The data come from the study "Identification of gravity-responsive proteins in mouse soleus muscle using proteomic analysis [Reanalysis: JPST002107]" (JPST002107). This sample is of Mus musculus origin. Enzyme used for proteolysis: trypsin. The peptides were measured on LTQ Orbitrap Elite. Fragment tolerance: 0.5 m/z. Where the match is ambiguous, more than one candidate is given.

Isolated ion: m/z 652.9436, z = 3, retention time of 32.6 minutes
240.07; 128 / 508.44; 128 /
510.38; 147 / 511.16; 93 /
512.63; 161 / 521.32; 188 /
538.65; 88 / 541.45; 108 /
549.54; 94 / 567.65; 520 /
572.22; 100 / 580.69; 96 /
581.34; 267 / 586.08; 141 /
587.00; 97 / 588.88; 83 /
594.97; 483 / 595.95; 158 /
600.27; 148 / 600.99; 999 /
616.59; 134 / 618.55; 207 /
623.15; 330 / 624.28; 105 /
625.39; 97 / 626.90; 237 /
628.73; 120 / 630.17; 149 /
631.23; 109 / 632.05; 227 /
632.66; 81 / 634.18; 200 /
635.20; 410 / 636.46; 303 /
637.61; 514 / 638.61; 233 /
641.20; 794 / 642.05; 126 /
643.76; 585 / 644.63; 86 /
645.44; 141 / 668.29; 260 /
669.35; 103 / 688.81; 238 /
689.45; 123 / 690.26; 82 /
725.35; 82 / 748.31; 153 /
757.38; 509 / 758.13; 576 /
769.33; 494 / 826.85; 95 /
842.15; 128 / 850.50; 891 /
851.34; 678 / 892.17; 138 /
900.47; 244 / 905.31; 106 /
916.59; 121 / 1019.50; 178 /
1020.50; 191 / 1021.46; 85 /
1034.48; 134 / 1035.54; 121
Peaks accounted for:
508.44	y4
668.29	y5 +C(cam)
769.33	y6 +T
916.59	y7 +F
538.65	y8²⁺ +C(cam)
688.81	y10²⁺ +K(cam)D
757.38	y11²⁺ +H
850.50	y12²⁺ +W
567.65	y12³⁺
634.18	y14³⁺ +TV
581.34	b5
521.32	b8²⁺ +K(cam)DC(cam)
594.97	b9²⁺ +F
645.44	b10²⁺ +T
725.35	b11²⁺ +C(cam)
240.07	b3-H2O
636.46	b10-H2O²⁺
669.35	y5 isotope
Plausible peptides:
  GTVWHK(cam)DC(cam)FTC(cam)SNC(cam)K (tentative)
  GTVWHKD(cam)C(cam)FTC(cam)SNC(cam)K (doubtful)